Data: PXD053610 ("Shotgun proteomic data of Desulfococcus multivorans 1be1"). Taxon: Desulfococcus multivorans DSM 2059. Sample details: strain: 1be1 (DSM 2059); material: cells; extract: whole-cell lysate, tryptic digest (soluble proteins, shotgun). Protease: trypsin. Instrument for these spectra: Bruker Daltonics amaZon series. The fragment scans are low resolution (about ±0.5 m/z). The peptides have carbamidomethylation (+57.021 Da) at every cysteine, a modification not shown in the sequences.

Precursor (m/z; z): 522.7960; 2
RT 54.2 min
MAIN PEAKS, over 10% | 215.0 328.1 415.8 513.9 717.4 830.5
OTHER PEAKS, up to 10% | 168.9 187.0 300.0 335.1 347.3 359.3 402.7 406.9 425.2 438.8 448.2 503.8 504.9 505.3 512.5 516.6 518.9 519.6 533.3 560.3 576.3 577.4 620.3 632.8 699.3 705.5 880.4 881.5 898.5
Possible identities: {"VDLPSGETVK": "confident"}
Mods: none
Precursor mass error: +26.4 ppm
Cleavages seen: 4 of 9
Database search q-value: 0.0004
Species: Desulfococcus multivorans
Matched peaks: 717.4 = y7, 513.9 = p-H2O(2+), 415.8 = y8(2+), 328.1 = b3, 830.5 = y8, 215.0 = b2, 620.3 = y6, 359.3 = y7(2+), 187.0 = a2, 898.5 = b9